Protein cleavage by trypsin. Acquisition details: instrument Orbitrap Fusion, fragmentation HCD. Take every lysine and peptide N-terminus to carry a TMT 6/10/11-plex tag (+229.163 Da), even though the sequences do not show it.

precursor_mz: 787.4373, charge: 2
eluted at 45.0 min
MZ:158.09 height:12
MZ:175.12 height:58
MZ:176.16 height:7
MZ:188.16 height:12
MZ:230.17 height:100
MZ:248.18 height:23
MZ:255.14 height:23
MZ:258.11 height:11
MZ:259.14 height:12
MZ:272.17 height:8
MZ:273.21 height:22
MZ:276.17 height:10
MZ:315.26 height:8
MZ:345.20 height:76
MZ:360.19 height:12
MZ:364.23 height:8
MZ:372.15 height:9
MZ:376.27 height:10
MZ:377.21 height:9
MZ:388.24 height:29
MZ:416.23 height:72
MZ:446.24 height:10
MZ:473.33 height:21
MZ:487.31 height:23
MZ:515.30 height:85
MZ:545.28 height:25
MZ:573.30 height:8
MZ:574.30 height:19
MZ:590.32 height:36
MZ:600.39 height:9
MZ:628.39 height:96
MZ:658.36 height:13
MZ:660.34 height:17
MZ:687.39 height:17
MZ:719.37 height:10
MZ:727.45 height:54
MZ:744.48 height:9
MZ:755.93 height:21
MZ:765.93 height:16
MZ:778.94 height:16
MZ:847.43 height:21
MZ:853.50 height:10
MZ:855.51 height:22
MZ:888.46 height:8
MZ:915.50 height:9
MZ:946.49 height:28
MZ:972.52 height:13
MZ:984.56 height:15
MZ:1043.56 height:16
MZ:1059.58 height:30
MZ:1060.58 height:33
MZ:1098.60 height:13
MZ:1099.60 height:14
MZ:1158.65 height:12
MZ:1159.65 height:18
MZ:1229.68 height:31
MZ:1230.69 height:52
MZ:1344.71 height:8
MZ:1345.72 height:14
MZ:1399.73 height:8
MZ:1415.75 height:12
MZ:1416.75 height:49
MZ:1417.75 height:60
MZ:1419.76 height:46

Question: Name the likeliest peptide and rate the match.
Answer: DAVLVQENVTTR
Match confidence: high, 99%

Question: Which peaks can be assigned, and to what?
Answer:
y(1) 175.12
y(2) 276.17
y(3) 377.21
y(5) 590.32
y(6) 719.37
y(6)++ 360.19
y(7) 847.43
y(8) 946.49
y(9) 1059.58
y(10) 1158.65
y(11) 1229.68
b(1) 345.20
b(2) 416.23
b(3) 515.30
b(4) 628.39
b(5) 727.45
b(6) 855.51
b(7) 984.56
b(8) 1098.60
y(1)-NH3 158.09
y(2)-NH3 259.14
y(5)-NH3 573.30
a(2) 388.24
a(3) 487.31
a(4) 600.39
QE internal 258.11
QEN internal 372.15
whole tag 230.17
y(9) isotope 1060.58
b(8) isotope 1099.60
Another precursor seems to contribute: SEQLVEGAPYPR [z=2] - y(2) 272.17, b(2) 446.24, b(3) 574.30, y(6) 660.34, b(4) 687.39, y(8) 888.46, b(6) 915.50, b(7) 972.52, b(8) 1043.56